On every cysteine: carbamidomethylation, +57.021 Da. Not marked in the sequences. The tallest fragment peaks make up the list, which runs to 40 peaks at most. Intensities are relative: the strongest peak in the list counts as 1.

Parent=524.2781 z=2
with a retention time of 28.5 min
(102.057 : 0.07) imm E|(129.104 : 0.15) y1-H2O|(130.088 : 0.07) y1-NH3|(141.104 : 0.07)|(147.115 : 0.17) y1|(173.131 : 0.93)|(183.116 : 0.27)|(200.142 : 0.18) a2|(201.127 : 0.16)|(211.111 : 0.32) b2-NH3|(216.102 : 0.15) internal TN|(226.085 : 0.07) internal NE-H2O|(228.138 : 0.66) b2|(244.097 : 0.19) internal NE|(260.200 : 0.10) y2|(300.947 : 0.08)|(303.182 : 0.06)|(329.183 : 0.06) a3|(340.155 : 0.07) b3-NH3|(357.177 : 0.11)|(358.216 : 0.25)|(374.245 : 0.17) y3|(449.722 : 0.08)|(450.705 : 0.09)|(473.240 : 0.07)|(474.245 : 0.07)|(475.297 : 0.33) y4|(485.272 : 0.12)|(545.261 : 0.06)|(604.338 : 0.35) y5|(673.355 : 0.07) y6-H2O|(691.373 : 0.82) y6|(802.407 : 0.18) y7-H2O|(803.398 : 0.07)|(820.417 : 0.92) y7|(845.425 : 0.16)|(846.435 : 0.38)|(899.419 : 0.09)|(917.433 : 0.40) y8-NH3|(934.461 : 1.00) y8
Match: INESETNLK 99%
Chemical formula: C43H74N12O18
Precursor error: +16.4 ppm
Bond coverage: 8 of 8
Source protein: Putative transcriptional regulator (MarR family) (BTBSAS_280001, A0A1D2LNV3)
Location: 30-38
Order taken from the database: none

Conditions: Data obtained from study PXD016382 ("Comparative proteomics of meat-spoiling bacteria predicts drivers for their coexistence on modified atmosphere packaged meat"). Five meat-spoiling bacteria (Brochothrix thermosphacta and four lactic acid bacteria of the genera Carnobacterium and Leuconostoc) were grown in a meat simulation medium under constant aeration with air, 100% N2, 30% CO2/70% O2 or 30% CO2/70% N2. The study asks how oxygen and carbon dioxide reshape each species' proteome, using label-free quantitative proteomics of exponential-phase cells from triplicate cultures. Proteolysis was carried out with trypsin. The fragmentation method was HCD, and the measurements were made on Q Exactive HF-X.